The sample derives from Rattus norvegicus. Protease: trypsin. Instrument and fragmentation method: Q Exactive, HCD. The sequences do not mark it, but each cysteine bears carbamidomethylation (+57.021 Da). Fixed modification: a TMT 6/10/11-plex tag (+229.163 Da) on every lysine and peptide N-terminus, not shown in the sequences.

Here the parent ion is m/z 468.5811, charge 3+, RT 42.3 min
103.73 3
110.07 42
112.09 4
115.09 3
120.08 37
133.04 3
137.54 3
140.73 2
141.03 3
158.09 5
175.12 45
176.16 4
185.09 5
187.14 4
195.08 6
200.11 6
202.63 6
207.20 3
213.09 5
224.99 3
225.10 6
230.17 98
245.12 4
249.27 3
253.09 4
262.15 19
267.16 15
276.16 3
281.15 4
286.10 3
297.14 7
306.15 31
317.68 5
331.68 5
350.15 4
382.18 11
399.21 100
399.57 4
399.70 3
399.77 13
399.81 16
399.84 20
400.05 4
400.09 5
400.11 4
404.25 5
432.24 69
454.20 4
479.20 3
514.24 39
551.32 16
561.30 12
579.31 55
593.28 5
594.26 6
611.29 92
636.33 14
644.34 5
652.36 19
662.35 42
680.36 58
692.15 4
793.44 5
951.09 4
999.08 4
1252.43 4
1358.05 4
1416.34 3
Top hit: W[+15.9949]FTIPDHSR (fairly high, 90%)
Formula: C62[13C]4H95N16[15N]O17
Precursor mass error: +1.3 ppm
Intensity explained: 81%
Backbone bonds with an ion: 8 of 8
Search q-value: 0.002
Residues the ladder does not order: none
Fragment ions: [(110.07, "imm. H"), (112.09, "imm. R-NH3"), (120.08, "imm. F"), (158.09, "y(1)-NH3"), (175.12, "y(1)"), (185.09, "int PD-CO"), (200.11, "y(3) 2+"), (213.09, "int PD"), (225.10, "int HS"), (230.17, "tag ion"), (245.12, "y(2)-NH3"), (253.09, "int DH"), (262.15, "y(2)"), (297.14, "y(5)-H2O 2+"), (306.15, "y(5) 2+"), (350.15, "int PDH"), (382.18, "y(3)-NH3"), (399.21, "y(3)"), (404.25, "a(1)"), (432.24, "b(1)"), (514.24, "y(4)"), (551.32, "a(2)"), (561.30, "b(2)-H2O"), (579.31, "b(2)"), (593.28, "y(5)-H2O"), (594.26, "y(5)-NH3"), (611.29, "y(5)"), (652.36, "a(3)"), (662.35, "b(3)-H2O"), (680.36, "b(3)"), (793.44, "b(4)")]